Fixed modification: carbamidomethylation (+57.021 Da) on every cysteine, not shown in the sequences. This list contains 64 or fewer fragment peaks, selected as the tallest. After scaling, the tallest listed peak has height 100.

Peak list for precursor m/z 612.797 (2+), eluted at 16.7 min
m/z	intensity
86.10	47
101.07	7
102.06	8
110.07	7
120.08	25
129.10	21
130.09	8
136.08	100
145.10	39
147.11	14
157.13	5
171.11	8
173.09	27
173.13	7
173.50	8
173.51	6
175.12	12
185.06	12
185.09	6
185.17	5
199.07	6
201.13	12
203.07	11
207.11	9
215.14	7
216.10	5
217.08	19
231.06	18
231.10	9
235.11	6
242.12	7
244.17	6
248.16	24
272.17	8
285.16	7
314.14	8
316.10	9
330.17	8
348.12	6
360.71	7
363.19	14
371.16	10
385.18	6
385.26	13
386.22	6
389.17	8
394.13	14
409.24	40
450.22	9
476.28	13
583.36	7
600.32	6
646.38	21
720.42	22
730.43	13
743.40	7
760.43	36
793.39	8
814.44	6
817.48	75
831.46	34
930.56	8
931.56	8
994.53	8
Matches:
1) DDYANGLLDTK (confident)
Theoretical neutral mass: 1223.5670 Da
Backbone bonds with an ion: 8 of 10
Protein: Reduced viability upon starvation protein 161 (RVS161, P25343)
Position in protein: 236-246
Species: Saccharomyces cerevisiae
Peak annotations: 86.10 = immonium L/I; 129.10 = y1-H2O+; 130.09 = y1-NH3+; 136.08 = immonium Y; 147.11 = y1+; 203.07 = a2+; 231.06 = b2+; 248.16 = y2+; 285.16 = internal-NGL; 330.17 = internal-LDT; 363.19 = y3+; 394.13 = b3+; 476.28 = y4+; 646.38 = y6+; 743.40 = y7-NH3+; 760.43 = y7+; 814.44 = y8-NH3+; 831.46 = y8+; 994.53 = y9+

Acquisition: This sample is of Saccharomyces cerevisiae origin. Yeast OrthoRep populations carrying the Arabidopsis methionine synthases AtMS1 or AtMS2 were continuously evolved under rising selenomethionine in methionine-free medium. Label-free untargeted proteomics compared evolved with unevolved (starter) populations of each enzyme to assess target enzyme abundance and host methionine metabolic adaptation. The sample: method: nano C18 LC, Orbitrap Fusion DDA, label-free. Enzyme: trypsin. Method used for fragmentation: HCD.